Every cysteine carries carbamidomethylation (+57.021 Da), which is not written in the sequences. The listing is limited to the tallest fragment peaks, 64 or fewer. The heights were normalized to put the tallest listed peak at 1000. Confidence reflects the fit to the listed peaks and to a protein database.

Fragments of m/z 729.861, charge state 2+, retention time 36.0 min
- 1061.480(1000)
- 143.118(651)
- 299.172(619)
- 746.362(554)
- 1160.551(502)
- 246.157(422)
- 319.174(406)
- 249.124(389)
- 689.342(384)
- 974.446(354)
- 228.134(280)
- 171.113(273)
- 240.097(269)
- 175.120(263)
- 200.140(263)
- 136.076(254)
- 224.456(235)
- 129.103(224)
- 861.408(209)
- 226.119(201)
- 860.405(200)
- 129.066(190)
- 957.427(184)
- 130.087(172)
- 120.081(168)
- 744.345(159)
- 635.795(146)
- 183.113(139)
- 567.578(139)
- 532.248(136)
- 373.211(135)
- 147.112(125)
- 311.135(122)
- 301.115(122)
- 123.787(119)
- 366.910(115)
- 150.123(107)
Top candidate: GIQVSNNGPCLGSR
P(correct): 99%
PTMs: only the fixed ones
Calculated monoisotopic mass: 1457.7045 Da
Bonds covered: 9 of 13
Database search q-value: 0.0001
Neutral mass: 1457.707 Da
Fragment matches:
175.12 y(1)
319.17 y(3)
689.34 y(6)
746.36 y(7)
860.41 y(8)
974.45 y(9)
1061.48 y(10)
1160.55 y(11)
171.11 b(2)
299.17 b(3)
957.43 y(9)-NH3
143.12 a(2)
200.14 internal QV-CO
228.13 internal QV
861.41 y(8) isotope

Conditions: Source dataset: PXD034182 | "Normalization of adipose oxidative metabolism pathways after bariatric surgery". Sample source (organism): Homo sapiens. Sample details: material: subcutaneous abdominal adipose tissue; clinical group: morbid obesity; time: baseline (at surgery). Protease used: trypsin. Tandem mass spectra were obtained on Q Exactive HF by means of HCD fragmentation.